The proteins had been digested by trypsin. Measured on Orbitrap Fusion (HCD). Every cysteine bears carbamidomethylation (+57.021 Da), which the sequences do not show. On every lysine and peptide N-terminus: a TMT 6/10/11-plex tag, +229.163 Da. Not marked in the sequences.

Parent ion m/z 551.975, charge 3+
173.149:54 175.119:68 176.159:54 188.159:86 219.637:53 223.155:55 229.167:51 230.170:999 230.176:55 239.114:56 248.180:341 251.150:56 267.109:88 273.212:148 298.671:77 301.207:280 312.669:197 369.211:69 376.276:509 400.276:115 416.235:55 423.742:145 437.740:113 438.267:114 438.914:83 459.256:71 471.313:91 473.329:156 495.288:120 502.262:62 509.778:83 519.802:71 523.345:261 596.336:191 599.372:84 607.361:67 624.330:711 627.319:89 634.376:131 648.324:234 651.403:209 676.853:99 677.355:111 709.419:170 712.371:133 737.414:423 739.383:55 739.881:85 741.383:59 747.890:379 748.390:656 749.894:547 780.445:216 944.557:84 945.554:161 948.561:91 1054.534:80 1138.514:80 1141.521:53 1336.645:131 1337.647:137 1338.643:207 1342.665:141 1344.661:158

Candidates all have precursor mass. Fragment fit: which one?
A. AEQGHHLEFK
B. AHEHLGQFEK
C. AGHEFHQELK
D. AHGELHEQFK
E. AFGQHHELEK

Option D, AHGELHEQFK. Match counts for b and y ions: 4 for A, 7 for B, 6 for C, 16 for D and 3 for E.

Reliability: 0.99
Matched peaks: b2^2 (219.637) | cleaved tag (230.170) | a1 (273.212) | b1 (301.207) | b4^2 (312.669) | b5^2 (369.211) | y1 (376.276) | b6^2 (437.740) | b2 (438.267) | y5^2 (459.256) | b3 (495.288) | b7^2 (502.262) | y2 (523.345) | a4 (596.336) | b4 (624.330) | y3-NH3 (634.376) | y3 (651.403) | y9^2 (677.355) | a5 (709.419) | b5 (737.414) | y4 (780.445)